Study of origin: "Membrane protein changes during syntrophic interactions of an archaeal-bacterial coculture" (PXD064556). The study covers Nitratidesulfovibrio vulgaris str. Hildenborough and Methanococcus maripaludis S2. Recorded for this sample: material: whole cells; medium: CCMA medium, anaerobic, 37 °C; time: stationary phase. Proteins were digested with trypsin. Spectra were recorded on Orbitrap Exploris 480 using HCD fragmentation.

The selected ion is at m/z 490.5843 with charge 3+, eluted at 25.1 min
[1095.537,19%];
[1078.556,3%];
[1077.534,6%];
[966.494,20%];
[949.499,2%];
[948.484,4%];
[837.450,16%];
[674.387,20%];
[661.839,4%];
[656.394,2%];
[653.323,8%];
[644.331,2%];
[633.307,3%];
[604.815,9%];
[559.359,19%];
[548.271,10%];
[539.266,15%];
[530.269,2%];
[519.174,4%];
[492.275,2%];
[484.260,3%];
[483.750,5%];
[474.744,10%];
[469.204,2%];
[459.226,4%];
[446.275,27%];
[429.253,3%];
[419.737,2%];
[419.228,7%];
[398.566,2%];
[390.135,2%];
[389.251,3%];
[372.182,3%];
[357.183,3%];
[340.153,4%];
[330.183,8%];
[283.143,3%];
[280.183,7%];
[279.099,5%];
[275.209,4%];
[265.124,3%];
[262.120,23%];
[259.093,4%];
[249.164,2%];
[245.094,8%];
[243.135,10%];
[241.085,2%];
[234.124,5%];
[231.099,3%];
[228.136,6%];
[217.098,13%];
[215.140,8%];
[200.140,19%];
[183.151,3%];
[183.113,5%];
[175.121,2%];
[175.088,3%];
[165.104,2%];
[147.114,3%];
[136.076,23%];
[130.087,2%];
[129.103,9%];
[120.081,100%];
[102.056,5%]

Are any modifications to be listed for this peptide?
Modifications to report: none.

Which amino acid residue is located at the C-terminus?
K, that is, lysine.

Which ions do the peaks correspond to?
147.11 = y1 +K; 275.21 = y2 +K; 389.25 = y3 +N; 446.28 = y4 +G; 559.36 = y5 +L; 280.18 = y5 2+; 674.39 = y6 +D; 837.45 = y7 +Y; 419.23 = y7 2+; 966.49 = y8 +E; 483.75 = y8 2+; 1095.54 = y9 +E; 548.27 = y9 2+; 604.82 = y10 2+ +I; 661.84 = y11 2+ +N; 262.12 = b2 +FN; 129.10 = y1-H2O; 130.09 = y1-NH3; 948.48 = y8-H2O; 474.74 = y8-H2O 2+; 1077.53 = y9-H2O; 539.27 = y9-H2O 2+; 653.32 = y11-NH3 2+; 245.09 = b2-NH3; 234.12 = a2; 200.14 = int. NI-CO; 215.14 = int. IE-CO; 228.14 = int. NI; 231.10 = int. EE-CO; 241.09 = int. EE-H2O; 243.14 = int. IE; 259.09 = int. EE; 279.10 = int. YD; 372.18 = int. IEE; 102.06 = E immonium; 120.08 = F immonium; 136.08 = Y immonium

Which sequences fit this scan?
FNIEEYDLGNKK (confidence 0.99)